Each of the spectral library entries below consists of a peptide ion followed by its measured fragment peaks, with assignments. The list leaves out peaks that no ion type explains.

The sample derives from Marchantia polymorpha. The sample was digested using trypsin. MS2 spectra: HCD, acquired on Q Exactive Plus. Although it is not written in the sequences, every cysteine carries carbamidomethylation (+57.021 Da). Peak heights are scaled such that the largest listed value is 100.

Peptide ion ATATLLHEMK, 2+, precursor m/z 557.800
110.072 15 Imm-H
129.102 60 y1-H2O
130.086 19 y1-NH3
145.097 100 a2
147.113 41 y1
155.081 63 b2-H2O
173.092 92 b2
187.144 8 int(TL-CO)
215.139 7 int(TL)
226.118 55 b3-H2O
244.130 6 b3
267.109 15 int(HE)
278.153 32 y2
327.165 18 b4-H2O
345.176 15 b4
380.194 15 int(LHE)
385.717 7 y6^2+
389.184 20 y3-H2O
407.196 17 y3
436.239 27 y7^2+
440.248 10 b5-H2O
462.752 11 y8-H2O^2+
471.757 36 y8^2+
493.277 7 int(LLHE)
513.277 11 y9-H2O^2+
522.281 29 y9^2+
526.244 6 y4-H2O
544.254 62 y4
548.795 21 precursor-H2O^2+
657.338 65 y5
770.421 51 y6
871.469 76 y7
924.493 14 y8-H2O
942.505 85 y8
1043.562 7 y9
Match confidence: confident

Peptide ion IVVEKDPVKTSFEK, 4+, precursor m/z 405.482
102.055 9 Imm-E
120.081 21 Imm-F
129.102 100 y1-H2O
130.086 22 y1-NH3
147.112 31 y1
169.133 20 int(PV-CO)
171.149 38 int(VV-CO)
185.164 64 a2
197.128 9 int(PV)
199.143 11 int(VV)
201.123 17 int(VE-CO)
213.159 17 b2
229.118 9 int(VE)
244.128 8 int(KD)
258.144 18 y2-H2O
276.154 6 y2
277.118 7 int(FE)
355.160 8 int(EKD-H2O)
373.171 19 int(EKD)
423.221 6 y3
459.255 5 y8-H2O^2+
468.262 47 y8^2+
469.589 11 y12^3+
472.239 24 int(VEKD)
510.251 11 y4
525.773 8 y9^2+
589.824 16 y10^2+
593.293 5 y5-H2O
611.301 28 y5
645.340 18 y11-H2O^2+
654.344 29 y11^2+
703.880 11 y12^2+
739.399 24 y6
838.462 6 y7
935.515 22 y8
1050.539 6 y9
Match confidence: confident

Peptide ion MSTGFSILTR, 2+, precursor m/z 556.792
104.053 93 Imm-M
120.081 57 Imm-F
158.092 25 y1-NH3
175.119 45 y1
191.084 44 a2
201.069 13 b2-H2O
219.079 29 b2
276.167 14 y2
302.117 23 b3-H2O
389.252 29 y3
438.749 36 y8-H2O^2+
502.335 28 y4
589.366 94 y5
736.435 48 y6
793.455 100 y7
894.502 81 y8
981.535 82 y9
Match confidence: confident

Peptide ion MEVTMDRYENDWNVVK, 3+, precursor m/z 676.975
102.055 3 Imm-E
104.053 73 Imm-M
129.102 16 y1-H2O
130.086 14 y1-NH3
136.075 5 Imm-Y
147.112 31 y1
159.091 17 Imm-W
173.128 6 y3^2+
183.112 4 int(VT-H2O)
201.123 12 int(VT)
228.170 3 y2-H2O
233.095 87 a2
246.180 28 y2
261.089 100 b2
301.128 5 int(WN)
345.250 6 y3
360.158 8 b3
459.291 5 y4
645.369 16 y5
661.826 8 y10^2+
719.344 8 y11^2+
784.859 16 y12^2+
826.865 7 y13-NH3^2+
835.383 52 y13^2+
874.441 3 y7
876.406 5 y14-NH3^2+
884.917 67 y14^2+
940.434 7 y15-H2O^2+
949.437 30 y15^2+
Match confidence: confident